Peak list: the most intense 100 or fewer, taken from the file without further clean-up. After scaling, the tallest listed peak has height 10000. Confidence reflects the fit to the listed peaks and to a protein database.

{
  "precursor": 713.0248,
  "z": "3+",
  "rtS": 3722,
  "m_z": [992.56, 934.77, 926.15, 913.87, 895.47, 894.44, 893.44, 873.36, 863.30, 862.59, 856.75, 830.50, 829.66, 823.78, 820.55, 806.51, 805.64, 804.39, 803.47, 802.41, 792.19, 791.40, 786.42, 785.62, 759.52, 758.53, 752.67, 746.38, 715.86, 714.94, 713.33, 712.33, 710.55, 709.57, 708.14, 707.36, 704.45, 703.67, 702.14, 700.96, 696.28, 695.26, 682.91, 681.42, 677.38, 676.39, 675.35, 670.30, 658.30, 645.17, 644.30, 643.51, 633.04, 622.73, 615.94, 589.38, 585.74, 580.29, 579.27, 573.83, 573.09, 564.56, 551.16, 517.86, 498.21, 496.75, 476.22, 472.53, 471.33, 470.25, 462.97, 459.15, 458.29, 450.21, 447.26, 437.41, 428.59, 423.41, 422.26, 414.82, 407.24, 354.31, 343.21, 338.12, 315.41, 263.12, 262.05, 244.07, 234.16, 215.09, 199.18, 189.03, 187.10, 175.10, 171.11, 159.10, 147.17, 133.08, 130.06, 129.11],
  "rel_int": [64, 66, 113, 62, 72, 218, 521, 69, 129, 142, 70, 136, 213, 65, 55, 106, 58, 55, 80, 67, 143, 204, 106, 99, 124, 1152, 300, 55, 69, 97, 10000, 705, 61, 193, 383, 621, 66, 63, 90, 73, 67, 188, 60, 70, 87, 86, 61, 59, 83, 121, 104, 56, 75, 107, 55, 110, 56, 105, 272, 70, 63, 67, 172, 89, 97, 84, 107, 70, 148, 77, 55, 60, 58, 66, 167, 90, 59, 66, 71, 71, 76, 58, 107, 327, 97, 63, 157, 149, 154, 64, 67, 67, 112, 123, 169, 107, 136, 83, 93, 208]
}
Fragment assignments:
* 175.10 = y(1) +R
* 450.21 = y(3) +QF
* 579.27 = y(4) +E
* 707.36 = y(5) +K
* 893.44 = y(6) +W
* 447.26 = y(6)^2
* 992.56 = y(7) +V
* 589.38 = y(9)^2 +GQ
* 633.04 = y(10)^2 +S
* 676.39 = y(11)^2 +S
* 820.55 = y(13)^2 +C(+57.02)Q
* 498.21 = b(4)
* 658.30 = b(5) +C(+57.02)
* 786.42 = b(6) +Q
* 873.36 = b(7) +S
* 622.73 = b(11)^2
* 159.10 = imm W
* 580.29 = y(4) 13C
* 894.44 = y(6) 13C
Possible identities:
1) LREVC(+57.02)QSSGQVWKEQFR: 0.99
PTMs: carbamidomethylation on C5 | Elemental formula: C92H145N29O28S | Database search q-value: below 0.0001 | From protein: F-box only protein 21 (Fbxo21, Q8VDH1) | Protein's organism: Mus musculus | Precursor neutral mass: 2136.053 Da

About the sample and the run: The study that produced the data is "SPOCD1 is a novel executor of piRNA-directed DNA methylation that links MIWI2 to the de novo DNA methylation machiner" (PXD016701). Derived from Mus musculus. The sample: material: foetal testis; time: embryonic day 16.5; genotype: wild type; treatment: benzonase; extract: anti-HA immunoprecipitation. Enzyme used for proteolysis: trypsin. The spectra come from Orbitrap Fusion Lumos, and fragmentation was by HCD. Fragments were measured at unit resolution, so match them within 0.5 m/z.